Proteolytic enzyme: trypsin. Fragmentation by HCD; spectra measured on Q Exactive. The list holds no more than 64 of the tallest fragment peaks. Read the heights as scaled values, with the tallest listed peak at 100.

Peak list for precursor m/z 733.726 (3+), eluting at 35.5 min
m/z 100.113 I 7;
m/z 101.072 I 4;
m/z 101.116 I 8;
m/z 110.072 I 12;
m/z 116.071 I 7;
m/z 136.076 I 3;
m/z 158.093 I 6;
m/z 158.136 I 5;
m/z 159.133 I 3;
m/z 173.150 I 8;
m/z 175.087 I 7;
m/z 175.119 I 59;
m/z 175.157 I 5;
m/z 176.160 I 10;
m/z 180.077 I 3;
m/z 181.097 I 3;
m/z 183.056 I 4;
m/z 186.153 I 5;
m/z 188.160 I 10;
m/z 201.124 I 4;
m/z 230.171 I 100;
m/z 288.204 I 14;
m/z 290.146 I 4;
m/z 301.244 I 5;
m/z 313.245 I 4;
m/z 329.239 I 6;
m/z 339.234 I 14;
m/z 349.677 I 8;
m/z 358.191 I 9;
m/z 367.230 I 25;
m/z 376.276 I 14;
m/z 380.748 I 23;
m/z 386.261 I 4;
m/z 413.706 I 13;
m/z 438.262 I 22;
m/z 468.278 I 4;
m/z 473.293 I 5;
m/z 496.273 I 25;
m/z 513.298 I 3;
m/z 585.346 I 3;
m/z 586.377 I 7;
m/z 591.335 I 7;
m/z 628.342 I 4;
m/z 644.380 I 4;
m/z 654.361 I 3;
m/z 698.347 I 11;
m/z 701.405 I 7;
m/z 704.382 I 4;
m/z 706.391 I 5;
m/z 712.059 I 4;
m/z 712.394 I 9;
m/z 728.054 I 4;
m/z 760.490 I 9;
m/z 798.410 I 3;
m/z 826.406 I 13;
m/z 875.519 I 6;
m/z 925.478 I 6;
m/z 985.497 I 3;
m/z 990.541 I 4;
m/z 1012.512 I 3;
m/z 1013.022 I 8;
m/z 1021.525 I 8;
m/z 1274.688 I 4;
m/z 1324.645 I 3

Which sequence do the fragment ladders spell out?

The 3+ precursor ion, m/z 733.726, has neutral mass 2198.156 Da.

From a start of water plus a proton (19.018), the y ions read from the C-terminal end:
y1 175.119: +156.101 = R
y2 290.146: +115.027 = D
y4 760.490: +470.344 = perhaps K(+229.16) + L/I (order unknown)
y5 875.519: +115.029 = D
y6 990.541: +115.022 = D
y 1274.688: +284.147 = perhaps F + H, or Q + R (order unknown)
Step from the final y ion to the whole peptide (MH+): 924.48 = unidentified residues

b series, reading in from the N-terminus, initial value a proton (1.007):
b1 367.230: +366.223 = H with the terminal +229.16
b2 496.273: +129.043 = E
b 698.347: +202.074 = perhaps A + M, or D + S (order unknown)
b 826.406: +128.059 = Q
b 925.478: +99.072 = V
b 1324.645: +399.167 = unidentified residues

Reading, N- to C-terminus: [TMT6plex]-HE[202.074]QV[284.147]DD[470.344]DR (unresolved stretches are given as masses).

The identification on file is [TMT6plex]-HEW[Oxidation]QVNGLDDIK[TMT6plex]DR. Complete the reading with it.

W[Oxidation] accounts for the 202.074 gap (calc. 202.074).
NGL accounts for the 284.147 gap (calc. 284.148).
IK[TMT6plex] accounts for the 470.344 gap (calc. 470.342).
Calculated mass 2198.149 Da; observed 2198.156 Da.

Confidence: 90%
Annotation: 230.171 whole tag, 175.119 y1, 496.273 b2, 367.230 b1, 380.748 y4^2, 438.262 y5^2, 339.234 a1, 826.406 b4, 413.706 b4^2, 110.072 imm H, 698.347 b3, 760.490 y4, 1013.022 b13^2, 349.677 b3^2, 701.405 int. DDIK[TMT6plex], 586.377 int. DIK[TMT6plex], 875.519 y5, 925.478 b5, 158.093 y1-NH3, 473.293 int. K[TMT6plex]D, 1274.688 y9, 468.278 a2, 101.072 imm Q, 728.054 precursor-NH3^3, 290.146 y2, 990.541 y6, 798.410 a4, 1324.645 b9